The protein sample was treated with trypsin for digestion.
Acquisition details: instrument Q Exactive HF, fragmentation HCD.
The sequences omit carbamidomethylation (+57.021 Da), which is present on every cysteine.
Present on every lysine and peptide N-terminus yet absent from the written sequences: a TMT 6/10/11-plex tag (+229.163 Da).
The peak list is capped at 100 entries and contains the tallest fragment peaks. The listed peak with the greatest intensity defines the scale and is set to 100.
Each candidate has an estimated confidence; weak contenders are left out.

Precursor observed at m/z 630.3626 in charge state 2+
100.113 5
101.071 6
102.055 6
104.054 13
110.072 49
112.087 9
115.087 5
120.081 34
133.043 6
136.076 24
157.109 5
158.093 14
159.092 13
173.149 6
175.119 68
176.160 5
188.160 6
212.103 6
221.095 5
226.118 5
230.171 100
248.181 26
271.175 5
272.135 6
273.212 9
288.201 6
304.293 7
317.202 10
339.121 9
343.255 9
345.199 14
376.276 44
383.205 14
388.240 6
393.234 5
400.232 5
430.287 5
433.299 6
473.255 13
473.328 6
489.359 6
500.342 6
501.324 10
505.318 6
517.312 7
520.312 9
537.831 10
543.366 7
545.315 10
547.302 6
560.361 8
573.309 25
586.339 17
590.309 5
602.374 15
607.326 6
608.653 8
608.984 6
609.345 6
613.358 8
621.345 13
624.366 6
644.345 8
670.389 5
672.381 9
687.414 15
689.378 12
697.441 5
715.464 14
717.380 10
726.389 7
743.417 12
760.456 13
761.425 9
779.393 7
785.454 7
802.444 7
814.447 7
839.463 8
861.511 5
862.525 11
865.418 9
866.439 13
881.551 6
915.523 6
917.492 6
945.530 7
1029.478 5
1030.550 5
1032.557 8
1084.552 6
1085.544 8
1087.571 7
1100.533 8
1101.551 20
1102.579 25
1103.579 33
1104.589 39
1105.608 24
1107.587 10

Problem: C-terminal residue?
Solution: The residue is arginine (R).

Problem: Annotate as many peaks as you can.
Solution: 112.087 R-NH3 immonium, 157.109 y1-H2O, 158.093 y1-NH3, 175.119 y1, 230.171 tag ion, 271.175 y2-NH3, 288.201 y2, 317.202 a1, 345.199 b1, 430.287 a2, 517.312 y5, 545.315 a3, 573.309 b3, 644.345 b4, 670.389 y7-NH3, 687.414 y7, 726.389 b5-NH3, 743.417 b5, 802.444 y8, 814.447 b6, 915.523 y9

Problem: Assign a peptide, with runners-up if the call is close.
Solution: {"DIN(+0.98)AVAASLR": 0.99}

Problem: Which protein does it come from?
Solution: eIF5-mimic protein 2 (Bzw1, Q6P7P5), residues 198 to 207.

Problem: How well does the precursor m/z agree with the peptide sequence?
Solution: The m/z should be 630.3615 in theory, so the error is +1.8 ppm.